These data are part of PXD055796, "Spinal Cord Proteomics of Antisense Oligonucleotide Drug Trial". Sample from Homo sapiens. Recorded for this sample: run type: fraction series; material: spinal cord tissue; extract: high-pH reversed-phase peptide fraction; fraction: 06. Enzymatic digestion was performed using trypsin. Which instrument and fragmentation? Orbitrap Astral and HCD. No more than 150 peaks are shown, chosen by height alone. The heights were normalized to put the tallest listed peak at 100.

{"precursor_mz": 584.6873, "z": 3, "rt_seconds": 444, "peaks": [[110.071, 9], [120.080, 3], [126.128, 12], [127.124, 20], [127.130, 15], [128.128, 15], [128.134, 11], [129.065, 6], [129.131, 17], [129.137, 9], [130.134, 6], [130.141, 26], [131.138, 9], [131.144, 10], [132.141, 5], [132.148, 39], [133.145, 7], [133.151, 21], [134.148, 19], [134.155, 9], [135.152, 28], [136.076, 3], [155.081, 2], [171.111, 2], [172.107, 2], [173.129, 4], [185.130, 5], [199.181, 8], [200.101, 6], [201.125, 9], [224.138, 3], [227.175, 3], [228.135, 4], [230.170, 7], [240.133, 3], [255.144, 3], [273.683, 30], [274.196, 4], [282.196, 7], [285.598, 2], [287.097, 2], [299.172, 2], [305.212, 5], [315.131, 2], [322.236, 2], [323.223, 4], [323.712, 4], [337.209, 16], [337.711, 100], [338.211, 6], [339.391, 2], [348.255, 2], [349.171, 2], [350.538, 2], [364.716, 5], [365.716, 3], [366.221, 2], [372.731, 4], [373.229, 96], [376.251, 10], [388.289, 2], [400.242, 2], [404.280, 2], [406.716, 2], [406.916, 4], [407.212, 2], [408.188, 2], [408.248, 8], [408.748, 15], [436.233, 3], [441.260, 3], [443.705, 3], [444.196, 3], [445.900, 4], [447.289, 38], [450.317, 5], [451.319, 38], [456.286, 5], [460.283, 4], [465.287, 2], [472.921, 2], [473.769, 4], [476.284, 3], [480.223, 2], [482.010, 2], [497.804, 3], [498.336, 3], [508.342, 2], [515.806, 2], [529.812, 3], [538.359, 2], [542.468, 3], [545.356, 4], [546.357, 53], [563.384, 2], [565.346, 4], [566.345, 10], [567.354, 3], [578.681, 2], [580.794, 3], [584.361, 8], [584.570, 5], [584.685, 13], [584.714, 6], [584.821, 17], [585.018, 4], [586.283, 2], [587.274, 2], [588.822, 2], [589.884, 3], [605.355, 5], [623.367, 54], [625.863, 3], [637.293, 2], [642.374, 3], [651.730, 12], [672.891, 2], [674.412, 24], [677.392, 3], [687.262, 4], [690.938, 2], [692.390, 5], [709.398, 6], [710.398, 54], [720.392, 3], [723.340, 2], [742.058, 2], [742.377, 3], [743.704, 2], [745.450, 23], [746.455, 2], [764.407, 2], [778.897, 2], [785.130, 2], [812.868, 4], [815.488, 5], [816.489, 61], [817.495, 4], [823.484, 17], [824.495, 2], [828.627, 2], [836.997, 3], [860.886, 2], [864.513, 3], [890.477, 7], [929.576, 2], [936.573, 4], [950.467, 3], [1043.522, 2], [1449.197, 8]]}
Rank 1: [TMTpro]-AAVQAAILSGDK[TMTpro] [secure]
Monoisotopic mass: 1751.0438 Da | Error: -2.1 ppm | Cleavages seen: 11 of 11 | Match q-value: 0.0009 | Species: Homo sapiens | Residues the ladder does not order: none
Fragment annotation:
126.128: tag reporter
127.124: tag reporter
127.130: tag reporter
128.128: tag reporter
128.134: tag reporter
129.131: tag reporter
129.137: tag reporter
130.134: tag reporter
130.141: tag reporter
131.138: tag reporter
131.144: tag reporter
132.141: tag reporter
132.148: tag reporter
133.145: tag reporter
133.151: tag reporter
134.148: tag reporter
134.155: tag reporter
135.152: tag reporter
171.111: internal AV
172.107: internal QA-CO
173.129: internal LS-CO
185.130: internal AI
199.181: internal IL-CO
200.101: internal QA
201.125: internal LS
227.175: internal IL
228.135: internal VQ
299.172: internal AVQ
305.212: whole tag
348.255: a1
376.251: b1
447.289: b2
451.319: y1
546.357: b3
566.345: y2
567.354: y2 13C
578.681: p-H2O(3+)
584.685: p(3+)
585.018: p(3+) 13C
605.355: y3-H2O
623.367: y3
674.412: b4
692.390: y4-H2O
710.398: y4
745.450: b5
746.455: b5 13C
816.489: b6
817.495: b6 13C
823.484: y5
929.576: b7
936.573: y6